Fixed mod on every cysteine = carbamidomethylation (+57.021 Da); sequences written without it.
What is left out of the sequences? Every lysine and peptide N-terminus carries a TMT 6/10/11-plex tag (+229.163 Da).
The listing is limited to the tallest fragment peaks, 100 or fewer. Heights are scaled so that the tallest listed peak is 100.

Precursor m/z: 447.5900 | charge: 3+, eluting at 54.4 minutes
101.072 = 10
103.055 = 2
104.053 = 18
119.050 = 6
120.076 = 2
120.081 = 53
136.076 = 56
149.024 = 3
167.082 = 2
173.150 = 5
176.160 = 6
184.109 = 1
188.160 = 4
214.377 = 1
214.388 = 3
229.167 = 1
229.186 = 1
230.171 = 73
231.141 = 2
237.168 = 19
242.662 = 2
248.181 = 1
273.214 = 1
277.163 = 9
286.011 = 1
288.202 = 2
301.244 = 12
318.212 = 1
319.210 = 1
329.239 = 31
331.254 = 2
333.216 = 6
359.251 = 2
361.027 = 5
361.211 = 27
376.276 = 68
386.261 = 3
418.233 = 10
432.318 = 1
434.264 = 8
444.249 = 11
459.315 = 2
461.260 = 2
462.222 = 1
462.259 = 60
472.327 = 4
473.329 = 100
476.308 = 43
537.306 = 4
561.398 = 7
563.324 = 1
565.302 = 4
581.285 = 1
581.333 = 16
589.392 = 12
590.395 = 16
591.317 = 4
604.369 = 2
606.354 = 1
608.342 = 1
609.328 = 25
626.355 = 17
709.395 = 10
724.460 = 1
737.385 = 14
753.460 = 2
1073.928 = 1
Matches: {"MTFQMPK": "99%"}
PTMs: only the fixed ones
Precursor mass error: +6.2 ppm
Intensity explained: 64%
Bonds covered: 6 of 6
Residues the ladder does not order: none
Annotation: 473.33 is y2+; 230.17 is intact tag; 376.28 is y1+; 462.26 is b2+; 120.08 is F immonium; 361.21 is b1+; 609.33 is b3+; 237.17 is y2++; 104.05 is M immonium; 581.33 is a3+; 737.39 is b4+; 444.25 is b2-H2O+; 101.07 is Q immonium; 709.40 is a4+; 434.26 is a2+; 333.22 is a1+; 591.32 is b3-H2O+; 604.37 is y3+; 359.25 is y1-NH3+

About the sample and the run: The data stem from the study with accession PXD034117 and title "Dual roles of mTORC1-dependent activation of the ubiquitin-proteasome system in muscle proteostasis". Origin (species): Mus musculus. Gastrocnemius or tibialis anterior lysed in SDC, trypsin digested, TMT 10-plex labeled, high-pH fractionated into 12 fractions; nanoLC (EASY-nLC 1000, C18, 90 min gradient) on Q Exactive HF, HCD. Experimental condition: material: skeletal muscle. Cleaved with trypsin. For these measurements the instrument was Q Exactive HF.